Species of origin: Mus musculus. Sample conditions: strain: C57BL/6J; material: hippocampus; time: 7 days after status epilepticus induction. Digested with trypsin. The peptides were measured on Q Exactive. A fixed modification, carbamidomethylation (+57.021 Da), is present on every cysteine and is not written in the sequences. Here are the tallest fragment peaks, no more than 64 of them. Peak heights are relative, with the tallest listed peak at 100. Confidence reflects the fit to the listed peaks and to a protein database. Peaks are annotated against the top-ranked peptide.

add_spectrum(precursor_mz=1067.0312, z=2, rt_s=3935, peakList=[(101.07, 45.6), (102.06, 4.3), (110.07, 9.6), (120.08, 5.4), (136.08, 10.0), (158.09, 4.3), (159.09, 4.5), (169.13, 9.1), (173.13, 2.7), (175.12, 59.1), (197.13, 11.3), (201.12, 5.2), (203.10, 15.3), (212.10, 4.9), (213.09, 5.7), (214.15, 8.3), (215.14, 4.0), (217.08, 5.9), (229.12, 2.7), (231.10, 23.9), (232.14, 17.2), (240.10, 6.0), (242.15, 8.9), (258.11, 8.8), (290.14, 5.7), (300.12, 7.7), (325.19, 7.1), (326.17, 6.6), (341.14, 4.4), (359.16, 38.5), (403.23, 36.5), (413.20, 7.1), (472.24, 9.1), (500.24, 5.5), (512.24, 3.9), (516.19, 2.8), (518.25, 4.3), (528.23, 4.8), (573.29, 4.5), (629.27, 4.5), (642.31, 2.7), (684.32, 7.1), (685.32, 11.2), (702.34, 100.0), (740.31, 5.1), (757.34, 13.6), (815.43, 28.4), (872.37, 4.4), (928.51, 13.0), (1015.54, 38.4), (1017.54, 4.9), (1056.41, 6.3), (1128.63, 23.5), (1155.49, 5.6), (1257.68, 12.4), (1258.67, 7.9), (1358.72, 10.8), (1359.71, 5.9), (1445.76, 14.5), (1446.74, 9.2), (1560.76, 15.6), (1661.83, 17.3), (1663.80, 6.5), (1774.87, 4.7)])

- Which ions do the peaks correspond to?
    702.34 y6
  175.12 y1
  101.07 imm(Q)
  359.16 b3
  1015.54 y9
  403.23 y3
  815.43 y7
  231.10 b2
  1128.63 y10
  1661.83 y15
  1560.76 y14
  203.10 a2
  1445.76 y13
  757.34 b7-H2O
  928.51 y8
  1257.68 y11
  197.13 int LT-H2O
  685.32 y6-NH3
  1358.72 y12
  472.24 b4
  242.15 int QL
  258.11 int EQ
  214.15 int QL-CO
  300.12 int PSD
  684.32 y6-H2O
  413.20 int LPSD
  240.10 int EQ-H2O
  217.08 int TD
  290.14 y2
  213.09 b2-H2O
  201.12 int IS
  528.23 int PSDID
  573.29 b5
  341.14 b3-H2O
  158.09 y1-NH3
  102.06 imm(E)
  518.25 y4
  215.14 int LT
  229.12 int DI
  173.13 int IS-CO

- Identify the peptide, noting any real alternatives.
    TEQLTDSTEISLLPSDIDR (confidence 99%)

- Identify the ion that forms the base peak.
  For m/z 702.34, the assignment is y6: the last 6 residues (PSDIDR), charge 1+.

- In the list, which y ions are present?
  y1, y2, y3, y4, y6, y7, y8, y9, y10, y11, y12, y13, y14 and y15.

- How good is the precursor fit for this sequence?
  The m/z calculates to 1067.0315, so the error is -0.3 ppm.

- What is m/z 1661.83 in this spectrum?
  Peak at m/z 1661.83, assigned y15: the last 15 residues (TDSTEISLLPSDIDR), charge 1+.